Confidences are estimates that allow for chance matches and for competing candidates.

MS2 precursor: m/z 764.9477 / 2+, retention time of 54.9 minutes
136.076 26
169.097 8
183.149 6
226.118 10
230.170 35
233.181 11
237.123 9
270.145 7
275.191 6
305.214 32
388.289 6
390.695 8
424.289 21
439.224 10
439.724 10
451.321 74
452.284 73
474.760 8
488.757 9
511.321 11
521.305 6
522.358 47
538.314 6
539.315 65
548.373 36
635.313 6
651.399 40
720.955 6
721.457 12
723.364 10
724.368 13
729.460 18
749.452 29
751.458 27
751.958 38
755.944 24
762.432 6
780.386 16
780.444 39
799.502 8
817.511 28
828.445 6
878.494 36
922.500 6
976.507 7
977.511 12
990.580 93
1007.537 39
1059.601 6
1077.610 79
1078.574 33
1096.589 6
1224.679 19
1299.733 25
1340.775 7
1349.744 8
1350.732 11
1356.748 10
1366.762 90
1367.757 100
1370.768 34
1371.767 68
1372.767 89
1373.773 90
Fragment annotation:
whole tag 305.214
a1 424.289
y1 451.321
b1 452.284
a2 511.321
b2-H2O 521.305
y2 522.358
b2 539.315
y3 651.399
a4 721.457
b4 749.452
parent-H2O++ 755.944
y4-H2O 762.432
y4 780.444
b5 878.494
y6 990.580
b6 1007.537
y7-H2O 1059.601
y7 1077.610
b7 1078.574
Plausible peptides:
1. (+304.21)-FSPIEEAK(+304.21) - confident
Elemental formula: C58[13C]14H115N11[15N]4O20 | Precursor error: +1.0 ppm | Intensity explained: 44% | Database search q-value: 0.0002 | Source protein: Protein bassoon (Bsn, O88737) | Position in protein: 3381-3388 | Species: Mus musculus | Neutral mass: 1527.881 Da

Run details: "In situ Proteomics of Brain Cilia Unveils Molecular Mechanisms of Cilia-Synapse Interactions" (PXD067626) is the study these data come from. Species sampled: Mus musculus. The sample: extract: streptavidin-enriched biotinylated proteins; fraction: fraction 5. For digestion, trypsin was used. Fragmentation technique: HCD.